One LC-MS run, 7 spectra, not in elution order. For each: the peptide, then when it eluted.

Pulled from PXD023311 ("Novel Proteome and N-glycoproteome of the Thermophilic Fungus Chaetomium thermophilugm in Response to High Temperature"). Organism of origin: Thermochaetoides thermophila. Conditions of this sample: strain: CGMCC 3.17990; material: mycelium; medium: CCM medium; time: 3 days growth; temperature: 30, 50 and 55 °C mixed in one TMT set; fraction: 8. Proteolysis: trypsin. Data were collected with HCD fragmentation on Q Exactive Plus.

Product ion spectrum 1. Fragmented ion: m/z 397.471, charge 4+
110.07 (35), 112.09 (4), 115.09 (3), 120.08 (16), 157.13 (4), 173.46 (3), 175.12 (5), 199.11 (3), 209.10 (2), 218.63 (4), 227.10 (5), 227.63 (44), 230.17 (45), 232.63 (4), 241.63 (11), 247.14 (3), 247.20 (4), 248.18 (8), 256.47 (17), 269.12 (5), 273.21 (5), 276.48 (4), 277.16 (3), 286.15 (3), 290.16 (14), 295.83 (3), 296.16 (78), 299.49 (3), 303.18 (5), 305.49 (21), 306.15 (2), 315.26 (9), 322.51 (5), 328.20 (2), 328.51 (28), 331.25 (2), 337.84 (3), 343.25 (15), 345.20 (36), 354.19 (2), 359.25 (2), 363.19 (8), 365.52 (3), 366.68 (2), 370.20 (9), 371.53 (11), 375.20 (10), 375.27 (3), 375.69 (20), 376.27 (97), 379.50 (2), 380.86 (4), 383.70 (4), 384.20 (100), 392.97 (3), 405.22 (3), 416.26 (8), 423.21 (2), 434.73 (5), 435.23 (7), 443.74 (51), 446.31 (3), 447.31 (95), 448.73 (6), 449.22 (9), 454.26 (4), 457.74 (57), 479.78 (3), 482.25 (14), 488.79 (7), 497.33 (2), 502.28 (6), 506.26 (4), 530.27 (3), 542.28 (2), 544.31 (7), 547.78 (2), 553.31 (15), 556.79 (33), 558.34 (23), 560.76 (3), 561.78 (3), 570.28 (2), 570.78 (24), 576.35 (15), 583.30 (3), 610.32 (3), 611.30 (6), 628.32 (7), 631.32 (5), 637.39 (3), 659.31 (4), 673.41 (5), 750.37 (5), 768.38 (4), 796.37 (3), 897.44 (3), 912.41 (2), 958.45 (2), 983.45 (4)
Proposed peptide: [TMT6plex]-DHERFPEAK[TMT6plex]
How sure: confident
Assigned peaks: 110.07: imm H, 112.09: imm R-17, 120.08: imm F, 199.11: internal-PE-28, 227.10: internal-PE, 230.17: whole tag, 232.63: b2-18^2, 241.63: b2^2, 256.47: b4^3, 286.15: internal-ER, 305.49: b5^3, 306.15: b3^2, 328.20: y4-18^2, 337.84: b6^3, 345.20: b1, 359.25: y1-17, 375.20: b4-18^2, 375.69: b4-17^2, 376.27: y1, 380.86: b7^3, 384.20: b4^2, 392.97: prec-18^4, 423.21: internal-HER, 447.31: y2, 448.73: b5-18^2, 449.22: b5-17^2, 454.26: a2, 457.74: b5^2, 479.78: y6-18^2, 482.25: b2, 488.79: y6^2, 506.26: b6^2, 530.27: internal-ERFP, 544.31: y7-18^2, 553.31: y7^2, 558.34: y3-18, 561.78: b7-18^2, 570.28: internal-HERF, 570.78: b7^2, 576.35: y3, 583.30: a3, 611.30: b3, 673.41: y4, 750.37: b4-17, 897.44: b5-17
RT (min): 9.9

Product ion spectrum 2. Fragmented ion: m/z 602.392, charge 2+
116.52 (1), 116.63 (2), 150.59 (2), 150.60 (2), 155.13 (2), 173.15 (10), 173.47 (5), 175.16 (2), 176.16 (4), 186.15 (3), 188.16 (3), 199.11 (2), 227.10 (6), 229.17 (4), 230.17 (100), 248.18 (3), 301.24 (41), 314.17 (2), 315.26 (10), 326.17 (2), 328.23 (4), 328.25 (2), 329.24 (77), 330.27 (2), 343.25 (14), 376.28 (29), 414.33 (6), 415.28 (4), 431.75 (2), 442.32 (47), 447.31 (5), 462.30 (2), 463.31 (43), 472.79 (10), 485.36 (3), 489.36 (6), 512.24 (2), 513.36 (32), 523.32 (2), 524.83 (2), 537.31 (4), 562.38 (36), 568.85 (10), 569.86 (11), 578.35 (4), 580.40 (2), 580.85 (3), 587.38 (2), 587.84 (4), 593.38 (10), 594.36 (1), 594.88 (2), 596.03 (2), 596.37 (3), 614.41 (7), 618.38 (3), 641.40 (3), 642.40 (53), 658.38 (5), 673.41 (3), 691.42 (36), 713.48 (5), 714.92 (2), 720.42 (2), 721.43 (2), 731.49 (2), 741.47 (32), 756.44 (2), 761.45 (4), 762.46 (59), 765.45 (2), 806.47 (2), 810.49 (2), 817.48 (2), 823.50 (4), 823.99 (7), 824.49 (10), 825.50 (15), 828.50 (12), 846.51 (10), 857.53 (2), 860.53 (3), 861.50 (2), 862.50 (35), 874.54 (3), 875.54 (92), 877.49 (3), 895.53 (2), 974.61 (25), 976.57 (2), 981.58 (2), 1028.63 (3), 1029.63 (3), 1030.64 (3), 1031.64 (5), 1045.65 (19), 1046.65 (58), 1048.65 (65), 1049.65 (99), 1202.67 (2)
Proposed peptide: [TMT6plex]-VLAEVSK[TMT6plex]
How sure: probable
Assigned peaks: 230.17: whole tag, 301.24: a1, 314.17: internal-LAE, 329.24: b1, 376.28: y1, 414.33: a2, 442.32: b2, 463.31: y2, 485.36: a3, 513.36: b3, 562.38: y3, 593.38: prec-18^2, 614.41: a4, 642.40: b4, 673.41: y4-18, 691.42: y4, 713.48: a5, 741.47: b5, 762.46: y5, 810.49: b6-18, 828.50: b6, 857.53: y6-18, 875.54: y6
RT (min): 19.5

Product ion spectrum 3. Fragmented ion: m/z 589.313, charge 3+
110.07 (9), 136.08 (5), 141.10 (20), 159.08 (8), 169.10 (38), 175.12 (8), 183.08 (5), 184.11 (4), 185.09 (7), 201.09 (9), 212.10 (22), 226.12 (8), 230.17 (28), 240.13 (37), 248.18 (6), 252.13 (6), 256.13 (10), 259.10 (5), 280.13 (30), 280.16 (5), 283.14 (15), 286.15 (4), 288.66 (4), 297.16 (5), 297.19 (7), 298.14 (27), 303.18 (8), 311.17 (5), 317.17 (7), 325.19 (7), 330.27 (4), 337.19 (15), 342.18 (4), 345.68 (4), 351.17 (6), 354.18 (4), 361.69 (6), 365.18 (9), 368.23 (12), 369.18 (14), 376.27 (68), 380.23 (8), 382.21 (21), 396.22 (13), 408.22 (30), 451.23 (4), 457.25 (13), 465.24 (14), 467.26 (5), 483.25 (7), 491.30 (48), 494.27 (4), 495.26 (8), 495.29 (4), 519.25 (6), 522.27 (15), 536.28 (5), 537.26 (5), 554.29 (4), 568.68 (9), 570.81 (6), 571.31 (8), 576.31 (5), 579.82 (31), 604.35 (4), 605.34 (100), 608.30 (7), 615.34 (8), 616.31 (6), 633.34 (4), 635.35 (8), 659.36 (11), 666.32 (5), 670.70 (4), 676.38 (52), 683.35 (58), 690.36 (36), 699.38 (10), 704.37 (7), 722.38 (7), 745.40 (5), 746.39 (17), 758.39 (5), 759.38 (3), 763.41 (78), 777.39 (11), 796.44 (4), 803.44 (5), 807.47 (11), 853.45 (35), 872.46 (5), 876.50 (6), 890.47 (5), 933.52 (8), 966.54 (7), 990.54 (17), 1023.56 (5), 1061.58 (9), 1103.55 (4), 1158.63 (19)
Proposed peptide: [Acetyl]-ASPAPAAPAGGLSANDK[TMT6plex]
How sure: confident
Assigned peaks: 141.10: internal-PA-28, 159.08: internal-SA, 169.10: internal-PA, 183.08: b2-18, 185.09: internal-SP, 201.09: b2, 226.12: internal-PAG, 230.17: whole tag, 240.13: internal-APA, 256.13: internal-SPA, 280.13: b3-18, 283.14: internal-PAGG, 297.16: internal-APAG, 298.14: b3, 303.18: y3^2, 311.17: internal-APAA, 337.19: internal-PAPA, 351.17: b4-18, 369.18: b4, 376.27: y1, 382.21: y5^2, 396.22: internal-PAGGL, 408.22: internal-PAPAA, 465.24: internal-PAAPAG, 467.26: y7^2, 483.25: internal-PAGGLS, 491.30: y2, 519.25: b6-18, 537.26: b6, 570.81: y10-18^2, 571.31: y10-17^2, 579.82: y10^2, 605.34: y3, 608.30: b7, 615.34: y11^2, 676.38: y4, 699.38: y13^2, 745.40: y5-18, 746.39: y5-17, 758.39: b9-18, 763.41: y5, 876.50: y6, 933.52: y7, 990.54: y8, 1061.58: y9, 1158.63: y10
RT (min): 16.7

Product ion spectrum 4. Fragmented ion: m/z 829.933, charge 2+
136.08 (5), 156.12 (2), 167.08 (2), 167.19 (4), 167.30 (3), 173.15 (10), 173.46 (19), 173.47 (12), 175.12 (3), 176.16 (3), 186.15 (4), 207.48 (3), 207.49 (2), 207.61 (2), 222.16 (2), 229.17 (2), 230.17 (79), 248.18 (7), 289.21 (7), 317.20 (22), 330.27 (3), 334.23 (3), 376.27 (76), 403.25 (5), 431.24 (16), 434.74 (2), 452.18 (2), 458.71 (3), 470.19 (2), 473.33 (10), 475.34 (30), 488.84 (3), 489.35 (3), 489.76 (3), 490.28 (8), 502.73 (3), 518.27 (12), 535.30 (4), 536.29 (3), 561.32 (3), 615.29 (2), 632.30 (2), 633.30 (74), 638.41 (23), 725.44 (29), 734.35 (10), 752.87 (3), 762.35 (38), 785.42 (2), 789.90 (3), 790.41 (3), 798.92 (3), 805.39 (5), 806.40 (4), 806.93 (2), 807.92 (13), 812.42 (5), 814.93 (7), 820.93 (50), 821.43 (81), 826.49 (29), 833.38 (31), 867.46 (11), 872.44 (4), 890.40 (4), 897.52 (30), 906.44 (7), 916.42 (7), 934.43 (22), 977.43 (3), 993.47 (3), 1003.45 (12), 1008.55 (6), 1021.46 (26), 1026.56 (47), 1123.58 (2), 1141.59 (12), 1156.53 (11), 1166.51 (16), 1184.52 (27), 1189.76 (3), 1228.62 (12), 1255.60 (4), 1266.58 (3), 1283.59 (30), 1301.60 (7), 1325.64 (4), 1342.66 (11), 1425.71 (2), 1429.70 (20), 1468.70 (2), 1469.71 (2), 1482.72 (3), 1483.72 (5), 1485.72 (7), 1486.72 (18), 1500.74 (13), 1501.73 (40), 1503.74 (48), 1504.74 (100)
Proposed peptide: [TMT6plex]-SNSDEATSYVK[TMT6plex]
How sure: confident
Assigned peaks: 136.08: imm Y, 230.17: whole tag, 289.21: a1, 317.20: b1, 376.27: y1, 403.25: a2, 431.24: b2, 475.34: y2, 490.28: a3, 518.27: b3, 615.29: b4-18, 633.30: b4, 638.41: y3, 725.44: y4, 734.35: a5, 762.35: b5, 805.39: a6, 820.93: prec-18^2, 821.43: prec-18^2 isotope, 826.49: y5, 833.38: b6, 897.52: y6, 906.44: a7, 916.42: b7-18, 934.43: b7, 993.47: a8, 1003.45: b8-18, 1008.55: y7-18, 1021.46: b8, 1026.56: y7, 1123.58: y8-18, 1141.59: y8, 1156.53: a9, 1166.51: b9-18, 1184.52: b9, 1228.62: y9, 1255.60: a10, 1283.59: b10, 1325.64: y10-17, 1342.66: y10
RT (min): 13.7

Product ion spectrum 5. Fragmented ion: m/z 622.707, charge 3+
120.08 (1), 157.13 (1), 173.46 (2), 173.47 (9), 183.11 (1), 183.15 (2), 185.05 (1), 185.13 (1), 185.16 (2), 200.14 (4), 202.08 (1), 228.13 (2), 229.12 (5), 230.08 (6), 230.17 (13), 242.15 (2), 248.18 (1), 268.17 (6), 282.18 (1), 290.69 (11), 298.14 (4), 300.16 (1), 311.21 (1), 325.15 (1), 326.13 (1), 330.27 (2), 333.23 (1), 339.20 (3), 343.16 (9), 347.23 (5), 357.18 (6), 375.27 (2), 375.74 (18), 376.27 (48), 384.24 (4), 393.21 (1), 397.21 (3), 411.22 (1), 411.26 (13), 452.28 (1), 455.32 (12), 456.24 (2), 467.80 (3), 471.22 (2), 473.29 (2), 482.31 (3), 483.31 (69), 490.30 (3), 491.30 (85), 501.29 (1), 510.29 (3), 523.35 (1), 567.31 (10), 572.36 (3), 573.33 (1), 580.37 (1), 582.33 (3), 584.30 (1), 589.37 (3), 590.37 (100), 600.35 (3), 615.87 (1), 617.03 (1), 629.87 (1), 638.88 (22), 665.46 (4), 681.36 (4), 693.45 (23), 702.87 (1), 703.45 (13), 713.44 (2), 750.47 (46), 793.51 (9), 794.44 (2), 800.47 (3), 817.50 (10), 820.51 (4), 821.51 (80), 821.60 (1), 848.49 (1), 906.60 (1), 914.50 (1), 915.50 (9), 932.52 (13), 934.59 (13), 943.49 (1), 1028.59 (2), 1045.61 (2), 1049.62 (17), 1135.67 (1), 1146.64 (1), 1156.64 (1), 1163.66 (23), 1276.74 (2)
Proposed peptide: [TMT6plex]-PGVPLGALDNLVDK[TMT6plex]
How sure: confident
Assigned peaks: 157.13: internal-AL-28, 185.13: internal-AL, 200.14: internal-NL-28, 202.08: internal-DN-28, 228.13: internal-NL, 229.12: internal-LD, 230.08: internal-DN, 230.17: whole tag, 242.15: internal-LGA, 268.17: internal-PLG, 300.16: internal-ALD, 339.20: internal-PLGA, 343.16: internal-LDN, 357.18: internal-GALD, 376.27: y1, 384.24: b2, 452.28: internal-PLGAL, 455.32: a3, 456.24: internal-LDNL, 473.29: y2-18, 483.31: b3, 491.30: y2, 567.31: internal-PLGALD, 572.36: y3-18, 580.37: b4, 590.37: y3, 617.03: prec-17^3, 665.46: a5, 693.45: b5, 703.45: y4, 750.47: b6, 793.51: a7, 800.47: y5-17, 817.50: y5, 821.51: b7, 906.60: a8, 914.50: y6-18, 915.50: y6-17, 932.52: y6, 934.59: b8, 1028.59: y7-17, 1045.61: y7, 1049.62: b9, 1135.67: a10, 1146.64: b10-17, 1156.64: y9-17, 1163.66: b10, 1276.74: b11
RT (min): 32.3

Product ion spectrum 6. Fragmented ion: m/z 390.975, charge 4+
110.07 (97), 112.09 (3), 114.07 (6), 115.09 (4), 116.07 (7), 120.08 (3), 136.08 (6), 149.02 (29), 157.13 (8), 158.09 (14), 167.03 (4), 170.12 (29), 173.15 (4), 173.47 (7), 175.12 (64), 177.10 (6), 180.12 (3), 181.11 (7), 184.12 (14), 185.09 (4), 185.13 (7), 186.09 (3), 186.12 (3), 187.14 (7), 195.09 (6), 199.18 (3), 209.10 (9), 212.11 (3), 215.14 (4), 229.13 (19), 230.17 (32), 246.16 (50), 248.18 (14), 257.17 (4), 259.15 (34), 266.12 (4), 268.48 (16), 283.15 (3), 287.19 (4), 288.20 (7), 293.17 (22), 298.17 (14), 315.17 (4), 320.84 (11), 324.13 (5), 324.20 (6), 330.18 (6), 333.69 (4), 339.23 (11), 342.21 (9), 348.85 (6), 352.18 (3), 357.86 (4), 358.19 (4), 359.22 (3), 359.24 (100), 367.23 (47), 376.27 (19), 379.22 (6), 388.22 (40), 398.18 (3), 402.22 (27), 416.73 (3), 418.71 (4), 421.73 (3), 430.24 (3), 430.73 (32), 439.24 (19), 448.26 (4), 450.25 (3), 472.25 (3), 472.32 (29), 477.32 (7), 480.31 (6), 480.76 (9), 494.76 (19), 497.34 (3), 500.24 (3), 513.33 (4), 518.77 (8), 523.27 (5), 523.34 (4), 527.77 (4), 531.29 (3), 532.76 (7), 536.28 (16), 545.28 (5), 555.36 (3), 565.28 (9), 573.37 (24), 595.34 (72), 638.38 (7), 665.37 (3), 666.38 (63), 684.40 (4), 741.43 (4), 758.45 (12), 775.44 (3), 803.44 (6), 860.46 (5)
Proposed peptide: [TMT6plex]-HLDAHGQTLLAR
How sure: confident
Assigned peaks: 110.07: imm H, 112.09: imm R-17, 157.13: internal-LA-28, 158.09: y1-17, 175.12: y1, 180.12: y3^2, 181.11: internal-AH-28, 184.12: b1^2, 185.13: internal-LA, 186.09: internal-GQ, 187.14: internal-TL-28, 195.09: internal-HG, 209.10: internal-AH, 215.14: internal-TL, 229.13: y2-17, 230.17: whole tag, 246.16: y2, 266.12: internal-AHG, 268.48: b5^3, 287.19: y5^2, 298.17: b3^2, 324.13: internal-DAH, 330.18: b7^3, 333.69: b4^2, 339.23: a1, 342.21: y3-17, 359.24: y3, 367.23: b1, 402.22: b5^2, 421.73: b6-18^2, 430.73: b6^2, 439.24: b10^3, 448.26: y8^2, 472.32: y4, 480.31: b2, 494.76: b7^2, 536.28: b8-18^2, 545.28: b8^2, 555.36: y5-18, 573.37: y5, 595.34: b3, 638.38: a4, 666.38: b4, 684.40: y6-17, 741.43: y7-17, 758.45: y7, 775.44: a5, 803.44: b5, 860.46: b6
RT (min): 11.6

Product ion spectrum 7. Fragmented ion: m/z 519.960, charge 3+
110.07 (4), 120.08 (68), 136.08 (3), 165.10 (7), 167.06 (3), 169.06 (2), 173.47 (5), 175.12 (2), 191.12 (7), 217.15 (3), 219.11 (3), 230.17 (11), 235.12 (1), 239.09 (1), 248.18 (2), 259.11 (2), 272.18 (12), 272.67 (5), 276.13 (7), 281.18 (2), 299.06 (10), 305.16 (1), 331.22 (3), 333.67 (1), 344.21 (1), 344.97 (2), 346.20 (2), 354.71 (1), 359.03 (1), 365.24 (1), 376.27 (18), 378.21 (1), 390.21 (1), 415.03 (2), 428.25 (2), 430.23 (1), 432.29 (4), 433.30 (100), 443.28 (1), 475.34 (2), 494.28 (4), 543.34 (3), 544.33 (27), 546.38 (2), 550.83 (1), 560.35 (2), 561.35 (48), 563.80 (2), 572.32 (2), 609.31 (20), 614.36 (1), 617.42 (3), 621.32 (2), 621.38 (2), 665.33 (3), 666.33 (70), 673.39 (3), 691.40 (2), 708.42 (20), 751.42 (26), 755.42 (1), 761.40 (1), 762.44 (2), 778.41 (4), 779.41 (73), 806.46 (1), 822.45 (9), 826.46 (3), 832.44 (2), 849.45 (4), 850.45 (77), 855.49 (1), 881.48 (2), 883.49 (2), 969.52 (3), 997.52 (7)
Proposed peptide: [TMT6plex]-TYDGLAFQGK[TMT6plex]
How sure: confident
Assigned peaks: 120.08: imm F, 136.08: imm Y, 191.12: internal-AF-28, 217.15: y2^2, 219.11: internal-AF, 230.17: whole tag, 272.67: y3-17^2, 276.13: internal-FQ, 281.18: y3^2, 331.22: b1, 346.20: y4-17^2, 354.71: y4^2, 376.27: y1, 433.30: y2, 494.28: b2, 543.34: y3-18, 544.33: y3-17, 561.35: y3, 609.31: b3, 666.33: b4, 691.40: y4-17, 708.42: y4, 751.42: a5, 761.40: b5-18, 779.41: b5, 822.45: a6, 832.44: b6-18, 850.45: b6, 969.52: a7, 997.52: b7
RT (min): 22.3